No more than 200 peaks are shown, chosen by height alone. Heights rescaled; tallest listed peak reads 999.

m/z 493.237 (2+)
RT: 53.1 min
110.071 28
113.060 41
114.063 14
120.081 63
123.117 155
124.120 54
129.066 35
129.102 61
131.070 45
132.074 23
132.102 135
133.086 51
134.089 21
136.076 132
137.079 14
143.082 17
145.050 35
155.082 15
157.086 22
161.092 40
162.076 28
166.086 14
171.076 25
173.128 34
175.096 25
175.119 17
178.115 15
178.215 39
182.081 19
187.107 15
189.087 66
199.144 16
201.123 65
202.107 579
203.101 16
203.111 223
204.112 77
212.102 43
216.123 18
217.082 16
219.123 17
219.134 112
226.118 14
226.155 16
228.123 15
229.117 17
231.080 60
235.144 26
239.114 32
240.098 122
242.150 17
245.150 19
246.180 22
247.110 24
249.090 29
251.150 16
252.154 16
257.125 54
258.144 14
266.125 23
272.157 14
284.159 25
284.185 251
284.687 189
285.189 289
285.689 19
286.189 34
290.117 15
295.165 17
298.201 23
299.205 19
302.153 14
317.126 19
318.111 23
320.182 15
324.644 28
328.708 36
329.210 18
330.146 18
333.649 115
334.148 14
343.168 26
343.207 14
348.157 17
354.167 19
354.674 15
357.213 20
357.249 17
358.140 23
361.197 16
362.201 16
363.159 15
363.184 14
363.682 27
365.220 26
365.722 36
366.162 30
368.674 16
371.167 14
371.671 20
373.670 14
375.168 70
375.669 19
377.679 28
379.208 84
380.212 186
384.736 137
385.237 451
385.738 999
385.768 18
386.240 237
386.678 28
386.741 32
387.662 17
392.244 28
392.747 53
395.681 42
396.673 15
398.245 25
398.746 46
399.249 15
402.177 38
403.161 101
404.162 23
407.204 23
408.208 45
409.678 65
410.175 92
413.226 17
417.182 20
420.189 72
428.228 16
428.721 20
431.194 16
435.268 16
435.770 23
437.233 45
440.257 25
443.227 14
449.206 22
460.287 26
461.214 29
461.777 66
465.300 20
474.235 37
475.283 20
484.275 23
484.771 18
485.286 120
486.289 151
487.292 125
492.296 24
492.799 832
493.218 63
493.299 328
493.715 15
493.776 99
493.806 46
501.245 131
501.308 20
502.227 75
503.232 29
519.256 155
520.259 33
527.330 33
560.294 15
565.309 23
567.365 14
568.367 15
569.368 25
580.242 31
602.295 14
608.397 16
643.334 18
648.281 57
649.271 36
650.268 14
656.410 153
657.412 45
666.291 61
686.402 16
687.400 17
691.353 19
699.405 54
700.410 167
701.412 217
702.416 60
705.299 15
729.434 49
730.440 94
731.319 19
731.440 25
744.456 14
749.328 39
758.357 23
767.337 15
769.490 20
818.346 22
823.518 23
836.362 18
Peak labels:
| m/z | ion |
|---|---|
| 519.26 | b4 |
| 132.10 | y1 |
| 136.08 | imm Y |
| 501.25 | b4-H2O |
| 240.10 | b2-NH3 |
| 219.13 | y2 |
| 403.16 | b3-NH3 |
| 502.23 | b4-NH3 |
| 420.19 | b3 |
| 201.12 | y2-H2O |
| 666.29 | b5 |
| 648.28 | b5-H2O |
| 257.13 | b2 |
| 749.33 | b6-H2O |
| 402.18 | b3-H2O |
| 649.27 | b5-NH3 |
| 520.26 | b4 13C |
| 239.11 | b2-H2O |
| 503.23 | b4-NH3 13C |
| 404.16 | b3-NH3 13C |
| 449.21 | y4-H2O |
| 836.36 | b7-H2O |
| 320.18 | y3 |
| 767.34 | b6 |
| 602.30 | b5-CH4SO |
| 137.08 | imm Y 13C |
Possible peptides:
  QQYVM[+15.9949]TSL, probability 0.99
Matched intensity: 14%
Bonds covered: 6 of 7
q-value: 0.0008
Order not shown by the fragments: none

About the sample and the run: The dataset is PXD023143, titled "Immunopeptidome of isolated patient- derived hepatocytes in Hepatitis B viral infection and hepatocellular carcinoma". Sample from Homo sapiens. Conditions of this sample: extract: HLA-I bound peptides (immunoprecipitation). Prep note: protease digestion skipped. Mass spectrometer Orbitrap Fusion Lumos, fragmentation HCD.